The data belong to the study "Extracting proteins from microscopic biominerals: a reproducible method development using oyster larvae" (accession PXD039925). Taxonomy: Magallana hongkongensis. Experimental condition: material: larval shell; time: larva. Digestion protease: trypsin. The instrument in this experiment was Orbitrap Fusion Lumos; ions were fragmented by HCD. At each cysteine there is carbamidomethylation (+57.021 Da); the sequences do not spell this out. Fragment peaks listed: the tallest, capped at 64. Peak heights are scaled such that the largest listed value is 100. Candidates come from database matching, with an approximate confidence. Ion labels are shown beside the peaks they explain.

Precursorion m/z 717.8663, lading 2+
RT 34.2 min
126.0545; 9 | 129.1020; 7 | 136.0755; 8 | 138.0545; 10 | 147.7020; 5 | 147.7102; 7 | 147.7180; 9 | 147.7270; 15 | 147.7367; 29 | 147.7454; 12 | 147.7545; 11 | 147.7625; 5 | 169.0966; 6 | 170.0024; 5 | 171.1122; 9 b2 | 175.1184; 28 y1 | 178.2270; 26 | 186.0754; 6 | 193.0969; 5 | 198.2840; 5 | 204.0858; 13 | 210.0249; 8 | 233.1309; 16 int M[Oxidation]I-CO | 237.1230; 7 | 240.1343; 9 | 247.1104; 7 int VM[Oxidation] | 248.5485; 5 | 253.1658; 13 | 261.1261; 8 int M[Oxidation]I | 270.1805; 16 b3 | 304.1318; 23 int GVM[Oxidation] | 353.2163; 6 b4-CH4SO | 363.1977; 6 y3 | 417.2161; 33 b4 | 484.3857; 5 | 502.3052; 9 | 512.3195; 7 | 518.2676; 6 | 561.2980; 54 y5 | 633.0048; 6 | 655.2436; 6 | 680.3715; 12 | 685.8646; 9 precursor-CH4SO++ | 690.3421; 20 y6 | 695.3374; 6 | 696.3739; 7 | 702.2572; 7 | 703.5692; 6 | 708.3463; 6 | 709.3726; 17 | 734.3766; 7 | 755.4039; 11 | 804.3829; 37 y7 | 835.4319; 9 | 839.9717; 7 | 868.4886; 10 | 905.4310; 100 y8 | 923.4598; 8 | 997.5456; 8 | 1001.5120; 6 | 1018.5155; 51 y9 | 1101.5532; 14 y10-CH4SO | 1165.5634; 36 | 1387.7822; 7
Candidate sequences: {"IGVM[Oxidation]ITNEPTSTR": "confident"}
Mods: oxidation on M4
Error: -0.3 ppm
Backbone bonds with an ion: 9 of 12